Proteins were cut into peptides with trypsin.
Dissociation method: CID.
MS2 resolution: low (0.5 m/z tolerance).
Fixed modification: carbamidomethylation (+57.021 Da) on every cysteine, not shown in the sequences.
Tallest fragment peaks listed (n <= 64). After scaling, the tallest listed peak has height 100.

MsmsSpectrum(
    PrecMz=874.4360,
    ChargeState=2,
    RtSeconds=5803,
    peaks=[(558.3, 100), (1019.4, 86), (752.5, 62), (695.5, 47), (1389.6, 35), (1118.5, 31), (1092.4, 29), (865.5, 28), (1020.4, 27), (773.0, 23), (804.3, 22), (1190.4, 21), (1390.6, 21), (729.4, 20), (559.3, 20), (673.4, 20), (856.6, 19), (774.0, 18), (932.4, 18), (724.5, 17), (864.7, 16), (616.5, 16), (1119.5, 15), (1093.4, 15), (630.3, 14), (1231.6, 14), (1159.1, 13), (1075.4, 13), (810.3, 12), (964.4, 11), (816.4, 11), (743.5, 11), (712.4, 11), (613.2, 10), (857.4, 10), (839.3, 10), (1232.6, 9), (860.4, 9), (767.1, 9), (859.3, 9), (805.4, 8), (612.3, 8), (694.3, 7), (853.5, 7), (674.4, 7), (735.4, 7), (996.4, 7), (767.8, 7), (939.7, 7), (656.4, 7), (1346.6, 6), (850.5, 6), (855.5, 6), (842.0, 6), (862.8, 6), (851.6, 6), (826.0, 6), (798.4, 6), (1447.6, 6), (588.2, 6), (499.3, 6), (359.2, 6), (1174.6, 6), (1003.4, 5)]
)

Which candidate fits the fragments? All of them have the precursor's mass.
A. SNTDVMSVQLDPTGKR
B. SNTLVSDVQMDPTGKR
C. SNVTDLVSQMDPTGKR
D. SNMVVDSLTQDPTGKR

C fits best. Totals of matched b and y ions: 8 for A, 8 for B, 17 for C and 5 for D.

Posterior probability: 99%
Assigned peaks: y(5) = 558.3, y(6) = 673.4, y(7) = 804.3, y(8) = 932.4, y(9) = 1019.4, y(10) = 1118.5, y(11) = 1231.6, y(11)²⁺ = 616.5, y(12) = 1346.6, y(13) = 1447.6, y(13)²⁺ = 724.5, b(6) = 630.3, b(7) = 729.4, b(8) = 816.4, b(10) = 1075.4, b(11) = 1190.4, y(6)-NH3 = 656.4, b(5)-H2O = 499.3, b(6)-H2O = 612.3, b(6)-NH3 = 613.2, b(7)-NH3 = 712.4, b(8)-H2O = 798.4, parent-H2O²⁺ = 865.5, y(5) M+1 = 559.3, y(6) M+1 = 674.4, y(7) M+1 = 805.4, y(9) M+1 = 1020.4, y(10) M+1 = 1119.5, y(11) M+1 = 1232.6